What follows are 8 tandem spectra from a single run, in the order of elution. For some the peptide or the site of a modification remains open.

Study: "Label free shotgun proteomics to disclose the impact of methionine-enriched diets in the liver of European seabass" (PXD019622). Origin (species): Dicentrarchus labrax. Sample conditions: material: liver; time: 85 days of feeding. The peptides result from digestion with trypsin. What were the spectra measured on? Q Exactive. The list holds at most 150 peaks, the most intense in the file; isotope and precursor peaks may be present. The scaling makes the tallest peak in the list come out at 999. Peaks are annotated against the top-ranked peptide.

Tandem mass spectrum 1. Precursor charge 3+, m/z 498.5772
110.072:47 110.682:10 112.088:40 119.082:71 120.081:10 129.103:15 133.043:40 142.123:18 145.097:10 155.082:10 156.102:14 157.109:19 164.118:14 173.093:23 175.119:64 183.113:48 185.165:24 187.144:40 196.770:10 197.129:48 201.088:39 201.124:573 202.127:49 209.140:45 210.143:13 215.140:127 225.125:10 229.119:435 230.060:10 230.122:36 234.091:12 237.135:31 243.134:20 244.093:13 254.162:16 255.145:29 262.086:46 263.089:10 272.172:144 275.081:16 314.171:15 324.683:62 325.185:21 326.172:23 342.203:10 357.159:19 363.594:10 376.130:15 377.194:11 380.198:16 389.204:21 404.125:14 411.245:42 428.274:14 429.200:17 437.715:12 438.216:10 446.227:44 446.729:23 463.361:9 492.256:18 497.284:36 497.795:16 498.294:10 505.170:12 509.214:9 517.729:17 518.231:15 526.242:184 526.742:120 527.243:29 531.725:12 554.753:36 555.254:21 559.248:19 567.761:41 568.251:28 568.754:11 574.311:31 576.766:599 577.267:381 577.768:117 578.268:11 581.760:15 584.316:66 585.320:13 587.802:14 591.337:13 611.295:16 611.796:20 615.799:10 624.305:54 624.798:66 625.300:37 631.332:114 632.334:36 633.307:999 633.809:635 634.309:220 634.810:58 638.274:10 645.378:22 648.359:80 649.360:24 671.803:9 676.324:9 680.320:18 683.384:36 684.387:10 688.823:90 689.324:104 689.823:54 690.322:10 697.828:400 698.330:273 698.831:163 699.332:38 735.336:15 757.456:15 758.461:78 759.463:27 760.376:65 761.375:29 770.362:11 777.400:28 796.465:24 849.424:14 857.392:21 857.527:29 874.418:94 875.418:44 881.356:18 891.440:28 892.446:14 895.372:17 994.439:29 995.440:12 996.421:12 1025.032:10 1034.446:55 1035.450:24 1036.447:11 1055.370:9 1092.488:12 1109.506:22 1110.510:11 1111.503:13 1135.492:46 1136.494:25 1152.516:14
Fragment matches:
- imm R-NH3, 112.09
- imm C(cam), 133.04
- y1-H2O, 157.11
- y1, 175.12
- int(IT-CO), 187.14
- int(IT-H2O), 197.13
- a2, 201.12
- a2 13C, 202.13
- int(IT), 215.14
- int(EI-H2O), 225.13
- b2, 229.12
- b2 13C, 230.12
- int(TC[Carbamidomethyl]-CO), 234.09
- int(EI), 243.13
- int(NE), 244.09
- y2-H2O, 254.16
- y2-NH3, 255.15
- int(TC[Carbamidomethyl]), 262.09
- int(TC[Carbamidomethyl]) 13C, 263.09
- y2, 272.17
- int(C[Carbamidomethyl]N), 275.08
- y5++, 324.68
- y5++ 13C, 325.19
- b3, 342.20
- int(TC[Carbamidomethyl]N), 376.13
- int(GYR), 377.19
- y6-H2O++, 380.20
- y6++, 389.20
- int(C[Carbamidomethyl]NE), 404.13
- y3-NH3, 411.25
- y3, 428.27
- y7-NH3++, 437.72
- y7-NH3++ 13C, 438.22
- y7++, 446.23
- y7++ 13C, 446.73
- int(TC[Carbamidomethyl]NE), 505.17
- y8-NH3++, 517.73
- y8-NH3++ 13C, 518.23
- y8++, 526.24
- y8++ 13C, 526.74
- y8++ 13C2, 527.24
- y9-H2O++, 567.76
- y9-NH3++, 568.25
- y9-NH3++ 13C, 568.75
- y4-NH3, 574.31
- y9++, 576.77
- y9++ 13C, 577.27
- y9++ 13C2, 577.77
- y9++ 13C3, 578.27
- y4, 591.34
- y10-H2O++, 624.31
- y10-NH3++, 624.80
- y10-NH3++ 13C, 625.30
- y5-NH3, 631.33
- y5-NH3 13C, 632.33
- y10++, 633.31
- y10++ 13C, 633.81
- y10++ 13C2, 634.31
- y10++ 13C3, 634.81
- y5, 648.36
- y5 13C, 649.36
- y11-H2O++, 688.82
- y11-H2O++ 13C, 689.32
- y11-H2O++ 13C2, 689.82
- y11-H2O++ 13C3, 690.32
- y11++, 697.83
- y11++ 13C, 698.33
- y11++ 13C2, 698.83
- y11++ 13C3, 699.33
- y6-NH3, 760.38
- y6-NH3 13C, 761.38
- y6, 777.40
- y7-NH3, 874.42
- y7-NH3 13C, 875.42
- y7, 891.44
- y7 13C, 892.45
- y8-NH3, 1034.45
- y8-NH3 13C, 1035.45
- y8-NH3 13C2, 1036.45
- y9-NH3, 1135.49
- y9-NH3 13C, 1136.49
- y9, 1152.52
Candidate: VEITC[Carbamidomethyl]NEGYRPR - 99%

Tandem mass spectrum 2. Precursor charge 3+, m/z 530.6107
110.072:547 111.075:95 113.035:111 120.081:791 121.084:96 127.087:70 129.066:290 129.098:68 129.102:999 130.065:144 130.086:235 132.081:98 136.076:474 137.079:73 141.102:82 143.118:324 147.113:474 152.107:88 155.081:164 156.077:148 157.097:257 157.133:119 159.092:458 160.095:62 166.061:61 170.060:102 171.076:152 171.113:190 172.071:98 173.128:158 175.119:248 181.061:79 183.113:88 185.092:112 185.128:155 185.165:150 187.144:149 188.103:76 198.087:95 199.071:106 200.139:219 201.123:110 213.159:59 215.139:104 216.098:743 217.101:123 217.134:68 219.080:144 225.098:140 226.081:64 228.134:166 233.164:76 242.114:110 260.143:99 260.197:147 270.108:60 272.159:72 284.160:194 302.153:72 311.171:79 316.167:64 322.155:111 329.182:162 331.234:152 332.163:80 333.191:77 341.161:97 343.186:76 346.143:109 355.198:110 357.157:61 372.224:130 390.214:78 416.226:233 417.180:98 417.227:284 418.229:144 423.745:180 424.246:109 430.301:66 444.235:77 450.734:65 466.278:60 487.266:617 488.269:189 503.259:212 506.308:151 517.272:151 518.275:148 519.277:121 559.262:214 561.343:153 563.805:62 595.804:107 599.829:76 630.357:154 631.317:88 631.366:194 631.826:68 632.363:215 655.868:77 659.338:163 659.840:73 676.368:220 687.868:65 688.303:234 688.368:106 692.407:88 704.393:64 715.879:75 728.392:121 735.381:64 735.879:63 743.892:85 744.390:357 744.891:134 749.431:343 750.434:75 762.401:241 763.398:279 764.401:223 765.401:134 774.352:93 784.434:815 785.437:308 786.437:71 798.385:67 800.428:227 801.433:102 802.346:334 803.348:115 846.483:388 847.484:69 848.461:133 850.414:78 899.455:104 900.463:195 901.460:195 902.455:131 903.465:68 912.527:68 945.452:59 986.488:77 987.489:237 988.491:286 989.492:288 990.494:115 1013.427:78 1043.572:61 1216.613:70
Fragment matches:
- y1-H2O, 129.10
- y1-NH3, 130.09
- y1, 147.11
- imm W, 159.09
- imm W 13C, 160.10
- a2, 188.10
- b2-H2O, 198.09
- b2-NH3, 199.07
- b2, 216.10
- b2 13C, 217.10
- b3-H2O, 311.17
- y2-NH3, 316.17
- b3, 329.18
- y2, 333.19
- int(PGW), 341.16
- int(SLPG), 355.20
- y3, 390.21
- y4, 487.27
- y4 13C, 488.27
- y10-CH4SO++, 563.81
- y10++, 595.80
- y12-CH4SO++, 655.87
- y12++, 687.87
- y12++ 13C, 688.37
- y7, 784.43
- y7 13C, 785.44
- y7 13C2, 786.44
- y8, 912.53
Candidate: TNLAMM[Oxidation]KPSLPGWK - 50%; alternatively TNLAM[Oxidation]MKPSLPGWK - 45%
These differ only in where the modification sits.

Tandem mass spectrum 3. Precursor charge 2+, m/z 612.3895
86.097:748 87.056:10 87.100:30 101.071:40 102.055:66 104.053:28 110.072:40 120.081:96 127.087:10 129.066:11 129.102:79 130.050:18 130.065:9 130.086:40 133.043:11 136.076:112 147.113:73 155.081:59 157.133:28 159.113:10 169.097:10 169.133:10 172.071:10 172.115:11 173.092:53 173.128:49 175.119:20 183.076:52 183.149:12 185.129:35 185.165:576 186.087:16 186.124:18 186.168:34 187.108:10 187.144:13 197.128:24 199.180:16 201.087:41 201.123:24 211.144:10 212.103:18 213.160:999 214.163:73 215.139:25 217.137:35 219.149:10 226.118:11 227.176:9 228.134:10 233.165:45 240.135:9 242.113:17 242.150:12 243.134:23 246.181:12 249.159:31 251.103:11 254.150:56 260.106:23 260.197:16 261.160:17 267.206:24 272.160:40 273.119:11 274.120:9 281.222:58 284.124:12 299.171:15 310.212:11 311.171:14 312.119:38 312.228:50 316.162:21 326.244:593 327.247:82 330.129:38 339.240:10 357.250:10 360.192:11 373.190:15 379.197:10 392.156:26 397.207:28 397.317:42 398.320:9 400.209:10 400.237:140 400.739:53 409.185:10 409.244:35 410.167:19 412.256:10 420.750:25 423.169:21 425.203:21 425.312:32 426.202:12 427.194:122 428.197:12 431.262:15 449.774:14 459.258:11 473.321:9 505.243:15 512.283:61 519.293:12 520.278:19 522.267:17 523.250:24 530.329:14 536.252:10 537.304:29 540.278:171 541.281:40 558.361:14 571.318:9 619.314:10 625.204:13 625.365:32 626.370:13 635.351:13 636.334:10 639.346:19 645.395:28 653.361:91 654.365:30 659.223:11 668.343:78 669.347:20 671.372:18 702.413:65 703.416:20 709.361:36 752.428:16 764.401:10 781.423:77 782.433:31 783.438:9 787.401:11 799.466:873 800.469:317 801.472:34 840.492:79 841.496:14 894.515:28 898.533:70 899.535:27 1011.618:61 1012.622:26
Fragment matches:
- imm L/I, 86.10
- imm L/I 13C, 87.10
- imm Q, 101.07
- int(PG-CO), 127.09
- y1-H2O, 129.10
- y1-NH3, 130.09
- y1, 147.11
- int(PG), 155.08
- int(VP-CO), 169.13
- a2, 185.17
- int(GQ), 186.09
- a2 13C, 186.17
- int(VP), 197.13
- int(II-CO), 199.18
- b2, 213.16
- b2 13C, 214.16
- int(II), 227.18
- int(PGS), 242.11
- int(QI), 242.15
- int(VPG), 254.15
- y2, 260.20
- int(SGQ), 273.12
- int(GQI), 299.17
- int(LVP), 310.21
- int(VLV), 312.23
- b3, 326.24
- b3 13C, 327.25
- a4, 397.32
- a4 13C, 398.32
- y8++, 400.24
- y8++ 13C, 400.74
- int(GQII), 412.26
- b4, 425.31
- int(PGSGQ), 427.19
- int(PGSGQ) 13C, 428.20
- y9++, 449.77
- int(PGSGQI), 540.28
- int(PGSGQI) 13C, 541.28
- y5, 558.36
- y6, 645.40
- y7, 702.41
- y7 13C, 703.42
- y8, 799.47
- y8 13C, 800.47
- y8 13C2, 801.47
- y9, 898.53
- y9 13C, 899.54
- y10, 1011.62
- y10 13C, 1012.62
Candidate: LVLVPGSGQIIK - 99%

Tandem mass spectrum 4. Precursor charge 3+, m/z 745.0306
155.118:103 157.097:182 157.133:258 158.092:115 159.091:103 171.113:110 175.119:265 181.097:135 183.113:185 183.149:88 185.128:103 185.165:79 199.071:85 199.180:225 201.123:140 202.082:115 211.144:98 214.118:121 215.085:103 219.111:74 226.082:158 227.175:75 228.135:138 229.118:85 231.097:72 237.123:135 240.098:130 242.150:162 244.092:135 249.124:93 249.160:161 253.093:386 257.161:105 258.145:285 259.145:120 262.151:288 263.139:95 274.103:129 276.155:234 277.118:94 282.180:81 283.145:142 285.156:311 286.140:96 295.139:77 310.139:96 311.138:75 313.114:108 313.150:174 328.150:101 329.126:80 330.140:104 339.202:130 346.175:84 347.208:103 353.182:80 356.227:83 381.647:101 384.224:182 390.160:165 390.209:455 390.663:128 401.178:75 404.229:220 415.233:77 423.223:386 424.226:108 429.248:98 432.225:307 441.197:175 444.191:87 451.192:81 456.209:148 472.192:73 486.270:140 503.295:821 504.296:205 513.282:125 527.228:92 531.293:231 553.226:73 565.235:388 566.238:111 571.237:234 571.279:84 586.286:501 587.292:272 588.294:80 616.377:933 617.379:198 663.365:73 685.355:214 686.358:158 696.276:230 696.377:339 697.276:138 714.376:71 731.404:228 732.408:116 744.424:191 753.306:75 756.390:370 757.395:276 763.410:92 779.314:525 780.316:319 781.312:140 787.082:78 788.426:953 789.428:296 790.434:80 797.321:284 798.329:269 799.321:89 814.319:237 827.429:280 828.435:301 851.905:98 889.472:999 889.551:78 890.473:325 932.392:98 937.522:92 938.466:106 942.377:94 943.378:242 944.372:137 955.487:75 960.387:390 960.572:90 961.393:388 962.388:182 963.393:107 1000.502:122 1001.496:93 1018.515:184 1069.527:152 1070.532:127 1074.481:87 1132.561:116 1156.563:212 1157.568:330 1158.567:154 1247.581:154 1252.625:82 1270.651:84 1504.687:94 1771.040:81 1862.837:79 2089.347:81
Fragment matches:
- b2, 157.10
- y1-NH3, 158.09
- y1, 175.12
- int(GVG), 214.12
- int(VGA), 228.14
- y2, 262.15
- int(TGD), 274.10
- int(GVGA), 285.16
- int(GDL), 286.14
- int(PTE-H2O), 310.14
- int(PTE), 328.15
- int(FPT), 346.18
- a5, 356.23
- b5, 384.22
- y3, 390.21
- int(PTEQ), 456.21
- y4-NH3, 486.27
- y4, 503.30
- y4 13C, 504.30
- b6-H2O, 513.28
- b6, 531.29
- int(PTEQD), 571.24
- y5, 616.38
- y5 13C, 617.38
- y6-NH3, 714.38
- y6, 731.40
- y6 13C, 732.41
- y7, 788.43
- y7 13C, 789.43
- y7 13C2, 790.43
- y15++, 851.91
- y8, 889.47
- y8 13C, 890.47
- y9-H2O, 1000.50
- y9, 1018.52
- y10, 1132.56
- y11, 1247.58
- y13, 1504.69
Candidate: VGVGAFPTEQDNETGDLLQSR - 99%
Probably mixed in: HDPTNMTYISNQAAVYFEK (3+, m/z 743.68): b2 253.09, y2 276.16, y3 423.22, b4 451.19, b5 565.24, y4 586.29, y5 685.36, b6 696.28, y6 756.39, b7 797.32, y7 827.43, y8 955.49, b8 960.39, y9 1069.53, y10 1156.56

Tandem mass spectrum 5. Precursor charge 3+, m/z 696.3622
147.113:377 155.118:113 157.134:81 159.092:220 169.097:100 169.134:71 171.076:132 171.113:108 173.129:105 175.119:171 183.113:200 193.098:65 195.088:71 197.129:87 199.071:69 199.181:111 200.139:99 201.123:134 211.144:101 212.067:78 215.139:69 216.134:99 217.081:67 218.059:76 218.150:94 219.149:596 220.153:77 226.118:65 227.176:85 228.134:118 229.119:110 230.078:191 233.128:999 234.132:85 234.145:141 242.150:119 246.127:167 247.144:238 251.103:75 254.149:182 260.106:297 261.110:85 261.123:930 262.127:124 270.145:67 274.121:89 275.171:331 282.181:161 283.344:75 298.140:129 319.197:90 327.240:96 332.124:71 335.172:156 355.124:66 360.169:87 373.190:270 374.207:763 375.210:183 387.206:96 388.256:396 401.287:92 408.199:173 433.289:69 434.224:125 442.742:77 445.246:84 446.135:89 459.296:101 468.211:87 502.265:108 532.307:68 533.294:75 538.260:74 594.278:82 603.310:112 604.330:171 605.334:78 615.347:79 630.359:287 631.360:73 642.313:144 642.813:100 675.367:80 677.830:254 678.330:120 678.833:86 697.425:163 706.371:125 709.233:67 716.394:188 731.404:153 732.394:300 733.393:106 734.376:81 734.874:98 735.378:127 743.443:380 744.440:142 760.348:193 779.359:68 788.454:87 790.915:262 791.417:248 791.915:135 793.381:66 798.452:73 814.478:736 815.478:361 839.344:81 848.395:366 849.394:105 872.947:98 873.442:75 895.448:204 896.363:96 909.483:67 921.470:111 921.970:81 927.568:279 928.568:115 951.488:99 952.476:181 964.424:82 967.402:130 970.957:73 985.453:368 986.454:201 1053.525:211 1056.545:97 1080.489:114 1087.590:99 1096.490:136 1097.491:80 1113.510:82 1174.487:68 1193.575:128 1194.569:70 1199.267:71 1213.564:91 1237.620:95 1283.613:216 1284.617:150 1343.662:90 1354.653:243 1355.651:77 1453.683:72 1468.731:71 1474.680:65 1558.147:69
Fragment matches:
- y1, 147.11
- y2-H2O, 200.14
- y2-NH3, 201.12
- y2, 218.15
- a2, 219.15
- a2 13C, 220.15
- int(IAG), 242.15
- b2, 247.14
- y3, 275.17
- int(PYL), 374.21
- int(PYL) 13C, 375.21
- y4, 388.26
- int(PYLIAG), 615.35
- y12++, 642.31
- y12++ 13C, 642.81
- y13++, 677.83
- y13++ 13C, 678.33
- y13++ 13C2, 678.83
- y14++, 734.38
- y14++ 13C, 734.87
- y14++ 13C2, 735.38
- y15++, 790.92
- y15++ 13C, 791.42
- y15++ 13C2, 791.92
- y8, 848.40
- y8 13C, 849.39
- y9, 985.45
- y9 13C, 986.45
- y10-NH3, 1096.49
- y10-NH3 13C, 1097.49
- y10, 1113.51
- y12, 1283.61
- y12 13C, 1284.62
- y13, 1354.65
- y13 13C, 1355.65
Candidate: FVPYLIAGIQHGC[Carbamidomethyl]QDIGAK - 99%

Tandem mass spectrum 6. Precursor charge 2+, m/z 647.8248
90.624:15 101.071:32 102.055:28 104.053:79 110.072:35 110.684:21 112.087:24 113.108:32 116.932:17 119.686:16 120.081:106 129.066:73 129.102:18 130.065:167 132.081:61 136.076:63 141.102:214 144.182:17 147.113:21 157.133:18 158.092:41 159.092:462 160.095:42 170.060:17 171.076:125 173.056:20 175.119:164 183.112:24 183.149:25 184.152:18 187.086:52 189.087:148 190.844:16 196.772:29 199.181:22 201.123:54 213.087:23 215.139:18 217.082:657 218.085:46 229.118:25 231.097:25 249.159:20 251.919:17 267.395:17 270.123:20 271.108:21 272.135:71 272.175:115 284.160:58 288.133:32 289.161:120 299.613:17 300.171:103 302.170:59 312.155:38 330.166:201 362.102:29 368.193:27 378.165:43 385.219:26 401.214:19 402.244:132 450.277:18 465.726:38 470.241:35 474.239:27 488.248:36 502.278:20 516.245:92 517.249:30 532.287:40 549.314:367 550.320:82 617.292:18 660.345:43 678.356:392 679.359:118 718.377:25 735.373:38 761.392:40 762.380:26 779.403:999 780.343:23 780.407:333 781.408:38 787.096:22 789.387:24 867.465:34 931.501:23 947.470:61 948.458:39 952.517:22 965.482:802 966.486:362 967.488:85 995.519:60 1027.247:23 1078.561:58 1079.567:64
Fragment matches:
- imm E, 102.06
- imm R-NH3, 112.09
- imm F, 120.08
- y1-NH3, 158.09
- imm W, 159.09
- imm W 13C, 160.10
- y1, 175.12
- a2, 189.09
- int(DI-CO), 201.12
- int(TE-H2O), 213.09
- b2, 217.08
- b2 13C, 218.09
- int(DI), 229.12
- int(TE), 231.10
- int(WT-H2O), 270.12
- y2-NH3, 272.14
- int(IW-CO), 272.18
- int(WT), 288.13
- y2, 289.16
- int(IW), 300.17
- a3, 302.17
- b3-H2O, 312.16
- b3, 330.17
- int(TEF), 378.17
- y3-NH3, 385.22
- y3, 402.24
- y7-H2O++, 474.24
- a4, 488.25
- b4, 516.25
- b4 13C, 517.25
- y4-NH3, 532.29
- y4, 549.31
- y4 13C, 550.32
- b5, 617.29
- y5-H2O, 660.35
- y5, 678.36
- y5 13C, 679.36
- y6-H2O, 761.39
- y6-NH3, 762.38
- y6, 779.40
- y6 13C, 780.41
- y6 13C2, 781.41
- y7-H2O, 947.47
- y7-NH3, 948.46
- y7, 965.48
- y7 13C, 966.49
- y7 13C2, 967.49
- y8, 1078.56
- y8 13C, 1079.57
Candidate: TDIWTEFLNR - 99%

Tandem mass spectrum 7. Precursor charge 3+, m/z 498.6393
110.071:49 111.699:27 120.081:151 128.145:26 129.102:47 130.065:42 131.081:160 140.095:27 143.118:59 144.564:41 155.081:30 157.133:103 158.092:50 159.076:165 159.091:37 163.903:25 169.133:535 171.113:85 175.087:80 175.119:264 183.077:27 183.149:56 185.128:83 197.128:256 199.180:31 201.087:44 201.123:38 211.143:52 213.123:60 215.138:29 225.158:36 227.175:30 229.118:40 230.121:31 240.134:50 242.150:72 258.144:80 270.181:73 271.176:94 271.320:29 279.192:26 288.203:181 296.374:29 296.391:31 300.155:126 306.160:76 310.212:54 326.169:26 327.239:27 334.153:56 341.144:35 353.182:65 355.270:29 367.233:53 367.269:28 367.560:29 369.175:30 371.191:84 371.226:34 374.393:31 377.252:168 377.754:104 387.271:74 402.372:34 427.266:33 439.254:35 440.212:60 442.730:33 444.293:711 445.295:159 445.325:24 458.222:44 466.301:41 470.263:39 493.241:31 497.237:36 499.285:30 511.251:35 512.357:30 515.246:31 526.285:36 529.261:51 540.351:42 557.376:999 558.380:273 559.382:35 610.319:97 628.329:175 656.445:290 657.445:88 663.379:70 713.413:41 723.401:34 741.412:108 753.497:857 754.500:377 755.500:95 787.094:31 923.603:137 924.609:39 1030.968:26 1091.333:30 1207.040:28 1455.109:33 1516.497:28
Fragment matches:
- a2, 131.08
- int(AV-CO), 143.12
- int(AL-CO), 157.13
- y1-NH3, 158.09
- b2, 159.08
- int(PV-CO), 169.13
- int(AV), 171.11
- y1, 175.12
- int(EA-H2O), 183.08
- int(LP-CO), 183.15
- int(AL), 185.13
- int(PV), 197.13
- int(EA), 201.09
- int(VE-CO), 201.12
- int(LP), 211.14
- int(VE), 229.12
- b3-H2O, 240.13
- int(ALG), 242.15
- b3, 258.14
- int(VLG), 270.18
- y2-NH3, 271.18
- y5++, 279.19
- y2, 288.20
- int(AVE), 300.16
- int(LPV), 310.21
- int(GLPV), 367.23
- b4-H2O, 369.18
- int(AVEA), 371.19
- y7++, 377.25
- y7++ 13C, 377.75
- y3, 387.27
- y4-NH3, 427.27
- b5-H2O, 440.21
- y4, 444.29
- y4 13C, 445.30
- b5, 458.22
- int(PVLGV), 466.30
- y5-NH3, 540.35
- y5, 557.38
- y5 13C, 558.38
- y5 13C2, 559.38
- b7-H2O, 610.32
- b7, 628.33
- y6, 656.45
- y6 13C, 657.45
- b8-H2O, 723.40
- b8, 741.41
- y7, 753.50
- y7 13C, 754.50
- y7 13C2, 755.50
- y9, 923.60
- y9 13C, 924.61
Candidate: SAVEALGLPVLGVLR - 99%

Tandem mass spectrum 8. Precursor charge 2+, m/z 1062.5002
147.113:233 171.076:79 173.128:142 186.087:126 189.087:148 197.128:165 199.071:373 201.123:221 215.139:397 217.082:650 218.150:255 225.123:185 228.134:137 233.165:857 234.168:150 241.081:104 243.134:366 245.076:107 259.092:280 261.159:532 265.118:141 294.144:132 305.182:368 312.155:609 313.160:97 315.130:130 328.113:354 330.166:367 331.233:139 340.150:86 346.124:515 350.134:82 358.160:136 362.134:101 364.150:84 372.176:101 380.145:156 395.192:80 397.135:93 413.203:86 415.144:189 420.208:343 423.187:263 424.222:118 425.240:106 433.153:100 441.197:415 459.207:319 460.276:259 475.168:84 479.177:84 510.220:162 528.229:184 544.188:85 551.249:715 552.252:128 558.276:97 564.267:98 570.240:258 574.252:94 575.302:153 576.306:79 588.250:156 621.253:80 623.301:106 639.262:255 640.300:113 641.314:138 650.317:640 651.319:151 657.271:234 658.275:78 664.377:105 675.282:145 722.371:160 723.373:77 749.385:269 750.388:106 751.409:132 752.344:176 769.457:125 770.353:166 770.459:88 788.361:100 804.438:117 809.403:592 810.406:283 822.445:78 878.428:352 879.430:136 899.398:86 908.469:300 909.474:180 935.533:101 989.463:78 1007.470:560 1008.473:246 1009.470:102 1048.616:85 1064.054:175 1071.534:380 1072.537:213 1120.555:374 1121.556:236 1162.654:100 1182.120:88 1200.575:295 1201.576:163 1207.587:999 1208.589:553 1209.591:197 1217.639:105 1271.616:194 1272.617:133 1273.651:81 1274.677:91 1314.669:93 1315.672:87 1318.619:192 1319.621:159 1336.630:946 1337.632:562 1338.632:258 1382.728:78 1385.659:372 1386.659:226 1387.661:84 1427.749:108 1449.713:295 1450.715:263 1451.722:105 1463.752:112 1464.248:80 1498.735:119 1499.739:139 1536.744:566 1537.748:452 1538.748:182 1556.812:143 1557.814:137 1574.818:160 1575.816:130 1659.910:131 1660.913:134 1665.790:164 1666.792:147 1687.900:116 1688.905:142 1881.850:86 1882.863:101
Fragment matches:
- y1, 147.11
- int(SE-CO), 189.09
- int(SE-H2O), 199.07
- y2-NH3, 201.12
- a2, 215.14
- int(SE), 217.08
- y2, 218.15
- b2-H2O, 225.12
- int(EE-H2O), 241.08
- b2, 243.13
- int(EE), 259.09
- y3, 305.18
- b3-H2O, 312.16
- b3-H2O 13C, 313.16
- int(SEE-H2O), 328.11
- b3, 330.17
- int(EEV-H2O), 340.15
- int(SEE), 346.12
- int(EEV), 358.16
- int(LEE), 372.18
- y4, 420.21
- int(SEES), 433.15
- b4-H2O, 441.20
- b4, 459.21
- y5, 551.25
- y5 13C, 552.25
- b5-H2O, 570.24
- b5, 588.25
- y6, 650.32
- y6 13C, 651.32
- b6-H2O, 657.27
- b6-H2O 13C, 658.28
- b6, 675.28
- y7, 749.39
- y7 13C, 750.39
- b7-H2O, 770.35
- b7, 788.36
- y8, 878.43
- y8 13C, 879.43
- b8-H2O, 899.40
- y9-H2O, 989.46
- y9, 1007.47
- y9 13C, 1008.47
- y9 13C2, 1009.47
- y10, 1120.56
- y10 13C, 1121.56
- y11, 1207.59
- y11 13C, 1208.59
- y11 13C2, 1209.59
- y12-H2O, 1318.62
- y12-H2O 13C, 1319.62
- y12, 1336.63
- y12 13C, 1337.63
- y12 13C2, 1338.63
- y13, 1449.71
- y13 13C, 1450.72
- y13 13C2, 1451.72
- y14, 1536.74
- y14 13C, 1537.75
- y14 13C2, 1538.75
- y15, 1665.79
- y15 13C, 1666.79
- y17, 1881.85
- y17 13C, 1882.86
Candidate: ELSEESLESLEEVVMDSAK - 99%